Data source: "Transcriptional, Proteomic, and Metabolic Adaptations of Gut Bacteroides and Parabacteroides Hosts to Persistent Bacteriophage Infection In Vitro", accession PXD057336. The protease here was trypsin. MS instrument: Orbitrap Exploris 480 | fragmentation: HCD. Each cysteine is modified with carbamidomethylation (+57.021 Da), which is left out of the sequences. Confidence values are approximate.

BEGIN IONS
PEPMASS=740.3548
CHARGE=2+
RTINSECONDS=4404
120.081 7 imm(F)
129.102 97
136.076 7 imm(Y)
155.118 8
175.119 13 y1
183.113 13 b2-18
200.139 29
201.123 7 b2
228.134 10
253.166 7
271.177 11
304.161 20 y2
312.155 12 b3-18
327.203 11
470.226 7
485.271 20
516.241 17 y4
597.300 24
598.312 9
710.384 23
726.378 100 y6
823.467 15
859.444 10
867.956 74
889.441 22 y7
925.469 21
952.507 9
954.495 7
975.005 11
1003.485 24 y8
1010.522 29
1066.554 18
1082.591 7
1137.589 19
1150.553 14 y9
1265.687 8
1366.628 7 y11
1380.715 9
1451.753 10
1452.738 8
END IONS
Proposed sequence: ISEFNYPLPDER
Conf.: fairly confident, 90%
Modifications: none
Molecular formula: C67H98N16O22
Precursor error: -6.2 ppm
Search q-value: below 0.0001
Neutral mass: 1478.695 Da
Residues whose order the peaks leave open: P7-L8, P9-D10
Another precursor seems to contribute: AKAVDPSVADKANELISTYAR [z=3] - b2 200.14, b3 271.18, b5 485.27, y5 597.30, y6 710.38, y7 823.47, y8 952.51, b10 954.50, y9 1066.55, b11 1082.59, y10 1137.59, y11 1265.69, y12 1380.72, y13 1451.75